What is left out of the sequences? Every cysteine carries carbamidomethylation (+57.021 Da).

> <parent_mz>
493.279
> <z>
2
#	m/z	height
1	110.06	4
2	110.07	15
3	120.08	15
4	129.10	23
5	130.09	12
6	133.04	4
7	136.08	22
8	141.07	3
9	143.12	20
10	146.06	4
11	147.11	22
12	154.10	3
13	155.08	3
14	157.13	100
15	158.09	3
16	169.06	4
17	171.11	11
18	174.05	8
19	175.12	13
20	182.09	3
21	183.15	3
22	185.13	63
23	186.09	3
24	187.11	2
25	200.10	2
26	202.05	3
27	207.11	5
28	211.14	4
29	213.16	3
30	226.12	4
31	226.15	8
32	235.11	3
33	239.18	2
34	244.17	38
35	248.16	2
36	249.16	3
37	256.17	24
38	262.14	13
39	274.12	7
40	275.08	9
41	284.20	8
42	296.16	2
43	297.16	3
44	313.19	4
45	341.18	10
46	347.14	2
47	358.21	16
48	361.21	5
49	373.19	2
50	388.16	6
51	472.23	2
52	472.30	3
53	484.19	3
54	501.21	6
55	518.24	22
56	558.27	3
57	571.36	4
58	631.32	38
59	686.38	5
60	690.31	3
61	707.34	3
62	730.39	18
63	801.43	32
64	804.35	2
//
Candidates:
  ALAVLCNPK [99%]
Mods: only the fixed ones | Share of listed intensity explained: 72%
Fragment annotation:
y1-H2O	129.10
y1-NH3	130.09
Imm-C(cam)	133.04
AV-CO internal	143.12
y1	147.11
a2	157.13
AV internal	171.11
b2	185.13
VL internal	213.16
y2-H2O	226.15
y2	244.17
b3	256.17
LC internal	274.12
CN internal	275.08
LAV internal	284.20
y3-NH3	341.18
y3	358.21
VLC internal	373.19
LCN internal	388.16
y4-NH3	501.21
y4	518.24
y5	631.32
y6	730.39
y7	801.43

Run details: Organisms in this study: Spodoptera frugiperda and Trichoplusia ni. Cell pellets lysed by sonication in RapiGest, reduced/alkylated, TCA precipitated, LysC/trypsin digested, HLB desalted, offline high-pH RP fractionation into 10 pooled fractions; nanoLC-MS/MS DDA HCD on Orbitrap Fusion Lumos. The sample: strain: Sf21; material: cells; extract: tryptic peptides, high pH reversed-phase prefractionated; method: MaxQuant Andromeda peak list, HCD FTMS. The proteins underwent trypsin digestion. Fragment m/z values are singly charged equivalents where a charge could be assigned, and as recorded otherwise.